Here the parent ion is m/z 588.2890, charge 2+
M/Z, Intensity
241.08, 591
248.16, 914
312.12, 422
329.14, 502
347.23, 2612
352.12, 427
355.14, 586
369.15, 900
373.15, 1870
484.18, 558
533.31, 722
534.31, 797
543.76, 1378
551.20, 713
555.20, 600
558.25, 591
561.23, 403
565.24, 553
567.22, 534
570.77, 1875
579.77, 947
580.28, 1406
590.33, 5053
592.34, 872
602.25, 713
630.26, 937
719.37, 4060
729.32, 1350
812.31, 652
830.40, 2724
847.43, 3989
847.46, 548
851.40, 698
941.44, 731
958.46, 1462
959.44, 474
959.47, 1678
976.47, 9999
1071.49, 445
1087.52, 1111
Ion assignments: 248.16 = y2 +TK; 347.23 = y3 +V; 533.31 = y4 +W; 590.33 = y5 +G; 719.37 = y6 +E; 847.43 = y7 +Q; 976.47 = y8 +E; 329.14 = b3 +AQE; 830.40 = y7-17; 958.46 = y8-18; 959.44 = y8-17; 1087.52 = y9-17; 543.76 = y9-18(2+); 312.12 = b3-17; 812.31 = b7-17; 579.77 = precursor-17(2+); 355.14 = internal-EGW-18; 373.15 = internal-EGW; 959.47 = y8-18 M+1
Matches:
1) AQEQEGWVTK [0.99]
Theoretical neutral mass: 1174.5619 Da | Mass error: +1.4 ppm | Intensity explained: 72% | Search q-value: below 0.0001 | From protein: NuoE, NADH dehydrogenase I, E subunit (nuoE, Q57DU7) | Order taken from the database: A1-Q2, T9-K10

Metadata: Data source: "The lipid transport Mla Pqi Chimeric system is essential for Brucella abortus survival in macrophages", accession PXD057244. The sample was sourced from Brucella abortus. Conditions of this sample: material: cell lysate; extract: Strep-tag affinity pull-down of MpcA (MagStrep XT beads). The proteins had been digested by trypsin. The peptides were measured on timsTOF Pro.